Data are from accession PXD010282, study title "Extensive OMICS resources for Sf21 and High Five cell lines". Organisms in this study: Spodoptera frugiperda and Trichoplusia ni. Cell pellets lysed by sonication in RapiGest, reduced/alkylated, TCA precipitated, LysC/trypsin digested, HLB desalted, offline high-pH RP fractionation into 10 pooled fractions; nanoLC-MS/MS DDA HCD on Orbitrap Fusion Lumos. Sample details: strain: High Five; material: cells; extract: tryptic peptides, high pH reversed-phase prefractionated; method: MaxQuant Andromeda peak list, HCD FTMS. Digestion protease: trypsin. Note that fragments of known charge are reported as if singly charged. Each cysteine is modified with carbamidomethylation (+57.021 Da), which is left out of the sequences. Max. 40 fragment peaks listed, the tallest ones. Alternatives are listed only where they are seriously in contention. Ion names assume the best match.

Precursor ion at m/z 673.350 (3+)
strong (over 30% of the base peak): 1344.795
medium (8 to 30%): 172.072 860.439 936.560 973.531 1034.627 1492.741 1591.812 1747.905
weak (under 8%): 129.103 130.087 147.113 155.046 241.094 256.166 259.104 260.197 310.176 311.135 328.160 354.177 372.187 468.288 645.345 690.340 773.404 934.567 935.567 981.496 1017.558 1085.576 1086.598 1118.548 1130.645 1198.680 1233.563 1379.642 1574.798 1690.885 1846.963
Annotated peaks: 1747.91 = y15, 1591.81 = y13, 172.07 = b2, 1492.74 = y12, 260.20 = y2, 147.11 = y1, 311.14 = b4-17, 256.17 = internal-VGV, 1690.89 = y14, 1118.55 = y9, 981.50 = y8, 129.10 = y1-18, 690.34 = y11^2, 155.05 = b2-17, 1574.80 = y13-17, 130.09 = y1-17, 1846.96 = y16, 328.16 = b4
Top candidate: GNVGVVIFNHSDKDFEIK [99%]
Elemental formula: C91H140N24O28 | Share of listed intensity explained: 35% | Backbone bonds with an ion: 10 of 17 | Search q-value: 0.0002 | From protein: Deoxyuridine 5'-triphosphate nucleotidohydrolase (LOC113499695, A0A7E5W6C9) | Position in protein: 88-105 | Taxon: Trichoplusia ni | Measured neutral mass: 2017.028 Da | Stretches of unproven order: G1-N2, F8-N9, S11-E16